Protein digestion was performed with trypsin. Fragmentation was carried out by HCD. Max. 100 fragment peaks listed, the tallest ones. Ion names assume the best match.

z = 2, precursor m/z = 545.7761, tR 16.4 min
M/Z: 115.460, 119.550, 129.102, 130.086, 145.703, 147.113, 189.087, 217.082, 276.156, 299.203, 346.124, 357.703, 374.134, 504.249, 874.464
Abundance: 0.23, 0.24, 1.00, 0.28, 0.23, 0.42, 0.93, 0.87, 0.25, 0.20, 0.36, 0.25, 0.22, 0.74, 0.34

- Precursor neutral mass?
  Take the m/z, subtract 1.00728, multiply what remains by 2, and you get 1089.538 Da.

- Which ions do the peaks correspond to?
  y1-H2O: 129.102
y1-NH3: 130.086
y1: 147.113
a2: 189.087
b2: 217.082
y2: 276.156
b3: 346.124
y4: 504.249
y7: 874.464

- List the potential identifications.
  SEEIKPMEK [confident, 99%]